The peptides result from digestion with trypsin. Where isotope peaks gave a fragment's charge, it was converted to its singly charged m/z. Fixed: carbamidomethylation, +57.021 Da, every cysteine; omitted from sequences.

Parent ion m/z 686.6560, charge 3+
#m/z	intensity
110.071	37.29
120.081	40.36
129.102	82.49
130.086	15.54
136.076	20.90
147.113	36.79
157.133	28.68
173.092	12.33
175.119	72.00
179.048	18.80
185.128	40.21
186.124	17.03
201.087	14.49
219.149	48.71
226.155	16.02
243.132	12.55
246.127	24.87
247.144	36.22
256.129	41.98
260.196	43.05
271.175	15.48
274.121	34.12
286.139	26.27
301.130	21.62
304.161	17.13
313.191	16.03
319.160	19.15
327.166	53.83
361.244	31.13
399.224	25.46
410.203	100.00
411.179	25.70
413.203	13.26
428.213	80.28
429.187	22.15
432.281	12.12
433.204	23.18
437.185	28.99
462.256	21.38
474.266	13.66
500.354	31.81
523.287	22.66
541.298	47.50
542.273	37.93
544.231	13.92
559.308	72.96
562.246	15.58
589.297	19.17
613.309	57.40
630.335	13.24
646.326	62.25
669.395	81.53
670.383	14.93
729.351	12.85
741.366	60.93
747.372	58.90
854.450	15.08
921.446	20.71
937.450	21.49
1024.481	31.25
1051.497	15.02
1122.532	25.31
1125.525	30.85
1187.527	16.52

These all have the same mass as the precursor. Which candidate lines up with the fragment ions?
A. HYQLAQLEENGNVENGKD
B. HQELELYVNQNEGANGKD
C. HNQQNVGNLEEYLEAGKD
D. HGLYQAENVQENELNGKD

Pick A, HYQLAQLEENGNVENGKD. Looking at matched b and y ions, we get 9 for A, 2 for B, 1 for C and 2 for D.

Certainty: very high, 99%
Assignments:
mz,ion
319.160,y3
433.204,y4
562.246,y5
301.130,b2
429.187,b3
542.273,b4
613.309,b5
741.366,b6
854.450,b7
544.231,y5-H2O
411.179,b3-H2O
110.071,Imm-H
136.076,Imm-Y